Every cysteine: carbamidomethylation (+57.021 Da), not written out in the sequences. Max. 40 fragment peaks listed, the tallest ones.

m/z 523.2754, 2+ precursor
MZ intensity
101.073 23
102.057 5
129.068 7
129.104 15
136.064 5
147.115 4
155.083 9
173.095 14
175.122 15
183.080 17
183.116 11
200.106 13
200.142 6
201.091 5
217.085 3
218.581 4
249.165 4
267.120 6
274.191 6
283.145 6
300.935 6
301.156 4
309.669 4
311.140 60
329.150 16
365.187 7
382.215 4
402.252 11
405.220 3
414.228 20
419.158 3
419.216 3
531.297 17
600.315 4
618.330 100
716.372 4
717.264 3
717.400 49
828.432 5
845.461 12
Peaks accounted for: 175.12 = y1, 274.19 = y2, 402.25 = y3, 531.30 = y4, 618.33 = y5, 309.67 = y5++, 717.40 = y6, 845.46 = y7, 201.09 = b2, 329.15 = b3, 600.32 = y5-H2O, 828.43 = y7-NH3, 414.23 = y7-H2O++, 183.08 = b2-H2O, 311.14 = b3-H2O, 102.06 = a1, 173.10 = a2, 301.16 = a3, 200.11 = internal AQ, 217.09 = internal SE, 101.07 = Imm-Q
Interpretation: EAQVSEQVR
Certainty: confident
Molecular formula: C42H72N14O17
Theoretical neutral mass: 1044.5200 Da
Bond coverage: 7 of 8
Protein's organism: Brochothrix thermosphacta
Observed mass: 1044.536 Da
Order not shown by the fragments: E1-A2

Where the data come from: The sample: material: bacterial cells; medium: meat simulation medium; time: exponential growth phase. The protein sample was treated with trypsin for digestion. Acquisition: HCD on Q Exactive HF-X.